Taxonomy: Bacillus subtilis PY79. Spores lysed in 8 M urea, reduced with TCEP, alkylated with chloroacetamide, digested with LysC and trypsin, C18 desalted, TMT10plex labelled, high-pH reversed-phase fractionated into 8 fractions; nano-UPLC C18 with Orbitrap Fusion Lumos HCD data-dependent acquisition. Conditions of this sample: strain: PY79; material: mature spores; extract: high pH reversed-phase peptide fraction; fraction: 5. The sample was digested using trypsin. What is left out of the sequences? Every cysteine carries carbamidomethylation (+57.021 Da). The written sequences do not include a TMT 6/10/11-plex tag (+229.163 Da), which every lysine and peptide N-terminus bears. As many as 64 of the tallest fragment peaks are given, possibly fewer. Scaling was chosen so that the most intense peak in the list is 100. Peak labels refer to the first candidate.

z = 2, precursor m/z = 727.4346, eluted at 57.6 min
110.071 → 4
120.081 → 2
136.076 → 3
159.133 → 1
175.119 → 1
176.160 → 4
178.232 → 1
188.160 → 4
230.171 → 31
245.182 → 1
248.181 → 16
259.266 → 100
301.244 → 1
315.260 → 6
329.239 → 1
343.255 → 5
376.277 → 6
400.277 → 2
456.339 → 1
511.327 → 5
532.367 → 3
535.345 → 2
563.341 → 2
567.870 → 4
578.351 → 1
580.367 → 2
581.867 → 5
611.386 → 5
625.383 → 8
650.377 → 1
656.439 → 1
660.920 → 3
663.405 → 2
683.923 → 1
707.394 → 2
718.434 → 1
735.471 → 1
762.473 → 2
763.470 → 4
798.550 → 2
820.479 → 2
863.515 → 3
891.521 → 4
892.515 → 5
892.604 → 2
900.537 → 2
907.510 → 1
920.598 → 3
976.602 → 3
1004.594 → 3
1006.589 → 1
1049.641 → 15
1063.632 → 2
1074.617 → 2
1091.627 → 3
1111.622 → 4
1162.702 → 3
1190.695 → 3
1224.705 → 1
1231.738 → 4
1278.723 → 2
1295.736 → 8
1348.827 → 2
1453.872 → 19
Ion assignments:
  1111.622 y8
  343.255 b1
  400.277 b2
  563.341 b3
  920.598 b4
  1049.641 b5
  581.867 b6++
  625.383 b7++
  1348.827 b8
  1231.738 b7-H2O
  315.260 a1
  535.345 a3
  892.604 a4
  718.434 precursor-H2O++
  1453.872 precursor
  578.351 GYK internal
  707.394 GYKE internal
  136.076 imm. Y
  230.171 cleaved tag
Likeliest peptide: LGYKELSVS [firm, 99%]
Mods: only the fixed ones; Calculated monoisotopic mass: 1452.8594 Da; Bonds covered: 8 of 8; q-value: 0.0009